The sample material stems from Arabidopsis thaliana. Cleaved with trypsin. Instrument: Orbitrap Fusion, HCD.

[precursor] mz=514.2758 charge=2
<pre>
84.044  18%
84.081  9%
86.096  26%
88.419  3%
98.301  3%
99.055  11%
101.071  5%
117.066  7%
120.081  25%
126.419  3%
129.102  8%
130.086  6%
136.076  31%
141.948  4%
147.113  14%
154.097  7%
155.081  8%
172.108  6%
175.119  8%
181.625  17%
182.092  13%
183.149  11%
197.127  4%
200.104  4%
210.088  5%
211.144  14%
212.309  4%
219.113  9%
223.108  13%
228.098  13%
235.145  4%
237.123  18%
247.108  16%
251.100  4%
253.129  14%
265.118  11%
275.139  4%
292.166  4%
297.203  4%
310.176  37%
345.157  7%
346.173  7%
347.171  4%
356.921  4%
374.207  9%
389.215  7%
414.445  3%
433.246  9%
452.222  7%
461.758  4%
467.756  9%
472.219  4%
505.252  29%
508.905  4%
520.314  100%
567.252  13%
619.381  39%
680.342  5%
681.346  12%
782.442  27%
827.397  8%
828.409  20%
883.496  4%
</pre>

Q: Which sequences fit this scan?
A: GSTYVPIYK (confidence 99%)

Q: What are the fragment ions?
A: 147.113: y1+ | 310.176: y2+ | 520.314: y4+ | 619.381: y5+ | 782.442: y6+ | 883.496: y7+ | 129.102: y1-H2O+ | 130.086: y1-NH3+ | 292.166: y2-H2O+ | 433.246: y7-H2O++ | 228.098: b3-H2O+ | 117.066: a2+ | 183.149: internal PI-CO | 197.127: internal VP | 211.144: internal PI | 237.123: internal TY-CO | 247.108: internal TY-H2O | 265.118: internal TY | 374.207: internal PIY | 84.081: K-NH3 immonium | 86.096: L/I immonium | 136.076: Y immonium

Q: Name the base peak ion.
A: Identity of m/z 520.314: y4+ - the last 4 residues (PIYK), charge 1+.

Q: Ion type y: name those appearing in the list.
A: y1, y2, y4, y5, y6 and y7.